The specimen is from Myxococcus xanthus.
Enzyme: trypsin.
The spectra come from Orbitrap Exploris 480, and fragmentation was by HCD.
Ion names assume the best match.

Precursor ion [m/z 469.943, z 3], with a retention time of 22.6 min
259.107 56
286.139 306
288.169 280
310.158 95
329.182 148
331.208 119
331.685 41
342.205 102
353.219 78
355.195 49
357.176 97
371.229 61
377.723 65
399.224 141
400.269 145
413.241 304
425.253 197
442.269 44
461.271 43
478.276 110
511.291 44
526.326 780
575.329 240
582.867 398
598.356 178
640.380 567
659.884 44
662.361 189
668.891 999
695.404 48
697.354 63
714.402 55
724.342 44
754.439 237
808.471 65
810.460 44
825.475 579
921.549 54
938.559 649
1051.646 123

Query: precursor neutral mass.
1406.807 Da, i.e. (m/z − 1.00728) × 3.

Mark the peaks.
668.891 = y10²⁺; 526.326 = y7²⁺; 938.559 = y6; 825.475 = y5; 640.380 = y9²⁺; 582.867 = y8²⁺; 286.139 = internal GDL; 413.241 = y5²⁺; 754.439 = y4; 329.182 = a4; 400.269 = y3; 399.224 = internal GDLI; 1051.646 = y7; 342.205 = internal DLI; 357.176 = b4; 377.723 = y4²⁺; 695.404 = internal LAK[Biotin]R; 659.884 = y10-H2O²⁺; 461.271 = y6-NH3²⁺

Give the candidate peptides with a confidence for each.
AGDLILAK[Biotin]RPK
Certainty: highly likely, 90%

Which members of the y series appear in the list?
y3, y4, y5, y6, y7, y8, y9 and y10.

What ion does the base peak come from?
Ion: y10²⁺. m/z: 668.891. Corresponds to the last 10 residues (GDLILAKRPK), charge 2+.